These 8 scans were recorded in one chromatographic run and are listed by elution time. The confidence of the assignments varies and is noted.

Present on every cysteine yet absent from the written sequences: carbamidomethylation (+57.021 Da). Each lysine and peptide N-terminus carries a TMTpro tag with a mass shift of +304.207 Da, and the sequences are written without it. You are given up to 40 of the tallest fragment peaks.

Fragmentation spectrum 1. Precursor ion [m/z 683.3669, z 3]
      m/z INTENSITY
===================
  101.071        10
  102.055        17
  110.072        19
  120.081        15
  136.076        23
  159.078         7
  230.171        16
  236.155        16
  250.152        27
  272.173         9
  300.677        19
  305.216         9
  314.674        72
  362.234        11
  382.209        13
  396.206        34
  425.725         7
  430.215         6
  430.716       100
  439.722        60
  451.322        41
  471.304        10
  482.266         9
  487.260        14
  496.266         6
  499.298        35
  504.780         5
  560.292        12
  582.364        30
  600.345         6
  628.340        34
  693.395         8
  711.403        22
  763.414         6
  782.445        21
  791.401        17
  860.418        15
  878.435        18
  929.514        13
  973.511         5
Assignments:
- Q immonium, 101.071
- E immonium, 102.055
- H immonium, 110.072
- F immonium, 120.081
- Y immonium, 136.076
- b2 2+, 250.152
- cleaved tag, 305.216
- b3 2+, 314.674
- b1, 362.234
- b4 2+, 396.206
- b5-H2O 2+, 430.716
- b5 2+, 439.722
- y1, 451.322
- a2, 471.304
- b6-H2O 2+, 487.260
- b6 2+, 496.266
- b2, 499.298
- b7 2+, 560.292
- y2, 582.364
- a3, 600.345
- b3, 628.340
- y3-H2O, 693.395
- y3, 711.403
- a4, 763.414
- y4, 782.445
- b4, 791.401
- b5-H2O, 860.418
- b5, 878.435
- y5, 929.514
- b6-H2O, 973.511
Sequence: GHEYSIQFAEMK
Confidence in the match: 99%
Competing matches: -
Matched intensity: 87%
Bond coverage: 11 of 11
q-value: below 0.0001

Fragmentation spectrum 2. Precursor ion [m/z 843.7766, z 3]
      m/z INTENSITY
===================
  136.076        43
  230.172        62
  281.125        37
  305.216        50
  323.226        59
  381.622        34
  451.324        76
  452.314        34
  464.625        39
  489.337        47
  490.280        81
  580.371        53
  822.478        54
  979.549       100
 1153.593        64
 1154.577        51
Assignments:
- cleaved tag, 305.216
- y1, 451.324
- b2, 489.337
- y7 2+, 490.280
- y2, 580.371
- b5, 822.478
- y7, 979.549
- b8, 1153.593
Sequence: IAFDAESDPSNVPGSGTEK
Confidence in the match: 90%
Competing matches: -
Matched intensity: 59%
Bond coverage: 6 of 18
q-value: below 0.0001

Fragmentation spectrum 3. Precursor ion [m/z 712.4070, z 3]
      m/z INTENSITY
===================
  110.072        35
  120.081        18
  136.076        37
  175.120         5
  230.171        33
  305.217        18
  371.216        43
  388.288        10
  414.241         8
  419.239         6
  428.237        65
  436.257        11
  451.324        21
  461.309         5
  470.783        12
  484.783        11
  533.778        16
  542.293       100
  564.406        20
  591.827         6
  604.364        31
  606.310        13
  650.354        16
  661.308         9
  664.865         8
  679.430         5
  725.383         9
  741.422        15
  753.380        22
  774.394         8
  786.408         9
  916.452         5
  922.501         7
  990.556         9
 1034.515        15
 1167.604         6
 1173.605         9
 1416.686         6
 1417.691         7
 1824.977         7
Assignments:
- cleaved tag, 305.217
- b1, 436.257
- y1, 451.324
- y2, 564.406
- b3, 650.354
- b6 2+, 664.865
- y3, 679.430
- b8 2+, 786.408
- y5, 922.501
Sequence: MVDKMDQDLK
Confidence in the match: 90%
Competing matches: -
Matched intensity: 17%
Bond coverage: 7 of 9
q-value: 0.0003

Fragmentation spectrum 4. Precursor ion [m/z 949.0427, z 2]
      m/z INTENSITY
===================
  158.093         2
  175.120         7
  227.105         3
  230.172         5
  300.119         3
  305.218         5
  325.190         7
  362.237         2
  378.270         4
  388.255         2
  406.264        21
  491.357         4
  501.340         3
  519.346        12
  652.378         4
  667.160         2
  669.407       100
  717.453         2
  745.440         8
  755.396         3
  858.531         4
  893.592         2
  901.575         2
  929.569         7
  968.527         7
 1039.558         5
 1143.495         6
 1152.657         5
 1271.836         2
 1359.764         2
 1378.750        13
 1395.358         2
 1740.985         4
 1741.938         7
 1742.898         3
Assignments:
- y1-NH3, 158.093
- y1, 175.120
- internal PE, 227.105
- internal PSD, 300.119
- cleaved tag, 305.218
- internal PVQ, 325.190
- a1, 378.270
- b1, 406.264
- a2, 491.357
- b2-H2O, 501.340
- b2, 519.346
- y6-NH3, 652.378
- y6, 669.407
- a4, 717.453
- b4, 745.440
- b5, 858.531
- a6, 901.575
- b6, 929.569
- y9, 968.527
- y10, 1039.558
- y11, 1152.657
- y13, 1378.750
Sequence: TLPEIAPSDPVQIGR
Confidence in the match: 99%
Competing matches: -
Matched intensity: 84%
Bond coverage: 7 of 14
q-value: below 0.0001

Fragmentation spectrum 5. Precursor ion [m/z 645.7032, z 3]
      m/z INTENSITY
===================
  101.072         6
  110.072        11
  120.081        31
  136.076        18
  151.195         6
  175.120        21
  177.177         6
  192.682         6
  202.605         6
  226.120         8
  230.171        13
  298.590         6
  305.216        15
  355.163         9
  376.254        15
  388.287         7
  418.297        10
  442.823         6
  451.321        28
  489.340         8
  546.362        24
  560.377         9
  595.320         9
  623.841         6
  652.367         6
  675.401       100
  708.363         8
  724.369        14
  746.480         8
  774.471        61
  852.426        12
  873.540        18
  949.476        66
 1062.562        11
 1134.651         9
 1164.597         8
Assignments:
- Q immonium, 101.072
- Y immonium, 136.076
- y1, 175.120
- internal PQ, 226.120
- cleaved tag, 305.216
- internal PQE, 355.163
- b1, 376.254
- b2, 489.340
- b3, 560.377
- y5, 595.320
- b4, 675.401
- y6, 724.369
- a5, 746.480
- b5, 774.471
- y7, 852.426
- b6, 873.540
- y8, 949.476
- y9, 1062.562
Sequence: ALADVVIPQEYGISR
Confidence in the match: 99%
Competing matches: -
Matched intensity: 67%
Bond coverage: 11 of 14
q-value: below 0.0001

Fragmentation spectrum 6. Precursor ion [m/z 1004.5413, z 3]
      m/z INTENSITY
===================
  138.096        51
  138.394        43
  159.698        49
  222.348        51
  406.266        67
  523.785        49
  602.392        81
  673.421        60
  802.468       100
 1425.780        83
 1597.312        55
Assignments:
- b1, 406.266
- y9 2+, 523.785
- b3, 602.392
- b4, 673.421
- b5, 802.468
Sequence: TPVAEEEEEVGIPIPAPGFLQVTER
Confidence in the match: 60%
Competing matches: -

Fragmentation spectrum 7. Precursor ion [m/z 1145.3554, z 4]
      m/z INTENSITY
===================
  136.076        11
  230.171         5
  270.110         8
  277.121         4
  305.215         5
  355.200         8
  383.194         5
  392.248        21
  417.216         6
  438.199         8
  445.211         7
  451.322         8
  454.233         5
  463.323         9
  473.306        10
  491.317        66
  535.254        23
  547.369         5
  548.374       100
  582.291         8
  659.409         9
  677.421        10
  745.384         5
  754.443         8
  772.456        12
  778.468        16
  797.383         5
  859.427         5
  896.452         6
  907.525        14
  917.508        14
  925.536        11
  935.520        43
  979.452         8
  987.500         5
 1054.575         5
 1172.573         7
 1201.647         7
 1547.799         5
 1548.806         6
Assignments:
- Y immonium, 136.076
- internal PDG, 270.110
- internal FE, 277.121
- cleaved tag, 305.215
- internal PDGI, 383.194
- b1, 392.248
- internal PPQD, 438.199
- internal PPSY, 445.211
- y1, 451.322
- internal QDPL, 454.233
- a2, 463.323
- b2-H2O, 473.306
- b2, 491.317
- internal PPPQD, 535.254
- y2, 548.374
- internal PDGIAQ, 582.291
- y3-H2O, 659.409
- y3, 677.421
- b5-H2O, 754.443
- b5, 772.456
- y4, 778.468
- y5-H2O, 907.525
- b6-H2O, 917.508
- y5, 925.536
- b6, 935.520
- y6, 1054.575
- y7, 1201.647
- b12-H2O, 1548.806
Sequence: SVPPSYPPPQDPLNQGQYLVPDGIAQSQVFEFTEPK
Confidence in the match: 90%
Competing matches: -
Matched intensity: 87%
Bond coverage: 11 of 35
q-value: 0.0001

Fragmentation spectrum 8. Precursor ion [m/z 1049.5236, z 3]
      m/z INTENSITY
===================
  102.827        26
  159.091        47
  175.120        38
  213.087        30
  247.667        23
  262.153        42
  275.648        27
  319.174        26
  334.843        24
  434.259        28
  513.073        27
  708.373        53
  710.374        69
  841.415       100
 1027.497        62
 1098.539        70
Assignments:
- W immonium, 159.091
- y1, 175.120
- internal PD, 213.087
- y2, 262.153
- b1, 434.259
- b3, 710.374
- b4, 841.415
- b5, 1027.497
- b6, 1098.539
Sequence: EFEMWAPDMYVVTYVGDKDSR
Confidence in the match: 90%
Competing matches: -
Matched intensity: 70%
Bond coverage: 7 of 20
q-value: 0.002

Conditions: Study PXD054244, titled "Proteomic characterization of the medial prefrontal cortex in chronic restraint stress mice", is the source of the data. The sample was sourced from Mus musculus. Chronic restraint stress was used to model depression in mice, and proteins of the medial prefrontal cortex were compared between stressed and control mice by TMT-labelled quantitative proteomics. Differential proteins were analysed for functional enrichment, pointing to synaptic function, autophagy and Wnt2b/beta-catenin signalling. Sample conditions: material: medial prefrontal cortex. Proteins were proteolysed with trypsin. Spectrometer: Orbitrap Fusion Lumos.